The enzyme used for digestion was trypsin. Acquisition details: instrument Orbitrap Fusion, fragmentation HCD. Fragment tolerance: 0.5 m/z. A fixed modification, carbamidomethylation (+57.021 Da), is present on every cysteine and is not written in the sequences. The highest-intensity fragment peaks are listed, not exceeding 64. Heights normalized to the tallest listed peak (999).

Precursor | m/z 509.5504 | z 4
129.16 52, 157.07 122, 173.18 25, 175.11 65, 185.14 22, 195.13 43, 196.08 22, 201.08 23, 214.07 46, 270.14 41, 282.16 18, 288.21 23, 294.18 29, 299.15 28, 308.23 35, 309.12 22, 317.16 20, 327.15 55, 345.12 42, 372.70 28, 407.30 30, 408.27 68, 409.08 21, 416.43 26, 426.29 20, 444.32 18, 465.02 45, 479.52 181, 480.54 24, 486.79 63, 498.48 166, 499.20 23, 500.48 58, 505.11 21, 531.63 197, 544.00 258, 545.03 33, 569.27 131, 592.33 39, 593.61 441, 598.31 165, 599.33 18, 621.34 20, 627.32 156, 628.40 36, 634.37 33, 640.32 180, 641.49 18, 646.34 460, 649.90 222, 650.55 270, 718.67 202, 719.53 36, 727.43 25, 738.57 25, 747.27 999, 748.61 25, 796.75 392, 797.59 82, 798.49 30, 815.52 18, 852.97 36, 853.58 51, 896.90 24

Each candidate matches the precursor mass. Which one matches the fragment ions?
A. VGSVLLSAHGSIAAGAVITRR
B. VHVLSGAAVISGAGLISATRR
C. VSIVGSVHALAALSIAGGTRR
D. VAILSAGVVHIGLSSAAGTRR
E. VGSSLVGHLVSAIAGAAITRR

E, peptide VGSSLVGHLVSAIAGAAITRR.

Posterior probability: 99%
Interpreted peaks:
m/z 175.11: y1
m/z 815.52: y8
m/z 500.48: y10^2
m/z 544.00: y11^2
m/z 593.61: y12^2
m/z 649.90: y13^2
m/z 718.67: y14^2
m/z 479.52: y14^3
m/z 747.27: y15^2
m/z 498.48: y15^3
m/z 796.75: y16^2
m/z 531.63: y16^3
m/z 569.27: y17^3
m/z 627.32: y19^3
m/z 157.07: b2
m/z 444.32: b5
m/z 727.43: y7-NH3
m/z 129.16: a2
m/z 598.31: y18^3 or y5-H2O
m/z 646.34: b14^2 or y20^3